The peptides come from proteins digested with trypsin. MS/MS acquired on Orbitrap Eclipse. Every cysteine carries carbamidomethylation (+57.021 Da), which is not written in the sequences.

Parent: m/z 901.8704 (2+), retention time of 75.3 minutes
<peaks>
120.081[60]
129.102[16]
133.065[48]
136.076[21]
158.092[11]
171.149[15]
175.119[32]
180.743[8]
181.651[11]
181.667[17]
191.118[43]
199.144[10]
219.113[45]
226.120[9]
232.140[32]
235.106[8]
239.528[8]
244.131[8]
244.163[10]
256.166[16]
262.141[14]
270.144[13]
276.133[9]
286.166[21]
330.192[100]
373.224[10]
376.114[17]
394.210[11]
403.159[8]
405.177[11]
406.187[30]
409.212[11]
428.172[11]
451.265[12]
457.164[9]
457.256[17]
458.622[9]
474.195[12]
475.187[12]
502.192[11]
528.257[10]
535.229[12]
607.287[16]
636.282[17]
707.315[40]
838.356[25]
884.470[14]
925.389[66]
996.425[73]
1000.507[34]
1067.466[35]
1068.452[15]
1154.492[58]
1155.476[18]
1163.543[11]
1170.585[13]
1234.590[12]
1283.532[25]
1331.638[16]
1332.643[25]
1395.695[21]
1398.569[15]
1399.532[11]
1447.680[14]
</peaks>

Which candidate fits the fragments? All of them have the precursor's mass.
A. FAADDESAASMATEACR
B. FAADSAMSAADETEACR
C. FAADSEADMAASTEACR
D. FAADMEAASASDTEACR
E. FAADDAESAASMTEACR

A fits best.

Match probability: 99%
Ions assigned: y1 = 175.119, y3 = 406.187, y4 = 535.229, y5 = 636.282, y6 = 707.315, y7 = 838.356, y8 = 925.389, y9 = 996.425, y10 = 1067.466, y11 = 1154.492, y12 = 1283.532, y13 = 1398.569, b2 = 219.113, b4 = 405.177, y1-NH3 = 158.092, b5-H2O = 502.192, a2 = 191.118, F immonium = 120.081